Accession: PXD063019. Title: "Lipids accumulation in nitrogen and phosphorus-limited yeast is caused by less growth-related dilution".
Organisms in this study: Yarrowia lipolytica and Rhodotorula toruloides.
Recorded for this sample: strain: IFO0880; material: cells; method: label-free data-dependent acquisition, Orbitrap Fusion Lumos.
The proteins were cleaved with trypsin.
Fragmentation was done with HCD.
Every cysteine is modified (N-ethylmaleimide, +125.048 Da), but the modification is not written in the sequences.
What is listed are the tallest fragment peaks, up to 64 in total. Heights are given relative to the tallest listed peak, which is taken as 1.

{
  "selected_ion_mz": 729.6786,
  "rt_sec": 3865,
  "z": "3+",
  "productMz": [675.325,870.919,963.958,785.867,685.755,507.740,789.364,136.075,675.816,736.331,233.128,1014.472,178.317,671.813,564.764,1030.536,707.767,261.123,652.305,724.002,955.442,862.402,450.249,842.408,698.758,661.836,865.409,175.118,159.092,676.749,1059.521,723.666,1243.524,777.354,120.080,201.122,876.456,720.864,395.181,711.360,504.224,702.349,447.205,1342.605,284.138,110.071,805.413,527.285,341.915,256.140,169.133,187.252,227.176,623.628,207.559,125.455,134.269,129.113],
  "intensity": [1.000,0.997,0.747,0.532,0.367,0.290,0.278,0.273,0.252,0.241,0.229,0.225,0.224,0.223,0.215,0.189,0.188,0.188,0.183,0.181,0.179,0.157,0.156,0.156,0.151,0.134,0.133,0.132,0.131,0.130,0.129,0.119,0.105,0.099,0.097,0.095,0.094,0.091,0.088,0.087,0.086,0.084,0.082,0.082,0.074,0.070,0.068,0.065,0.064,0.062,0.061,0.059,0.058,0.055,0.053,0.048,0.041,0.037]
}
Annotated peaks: immonium H (110.071); immonium F (120.080); immonium R (129.113); immonium Y (136.075); immonium W (159.092); y(1) (175.118); a(2) (233.128); b(2) (261.123); int. PW (284.138); y(6)(2+) (395.181); b(3) (447.205); y(3) (450.249); b(4) (504.224); y(8)(2+) (507.740); y(9)(2+) (564.764); y(5) (652.305); y(11)(2+) (671.813); y(17)(3+) (675.325); prec-H2O(3+) (723.666); prec-NH3(3+) (724.002); y(12)(2+) (736.331); y(13)-NH3(2+) (777.354); y(13)(2+) (785.867); y(6) (789.364); y(14)(2+) (842.408); y(15)-NH3(2+) (862.402); y(15)(2+) (870.919); y(16)-NH3(2+) (955.442); y(16)(2+) (963.958); y(8) (1014.472); b(9) (1059.521); y(10) (1243.524); y(11) (1342.605)
Top candidate: YPWGIVEVDNPQHSDFQR - 0.99
PTMs: none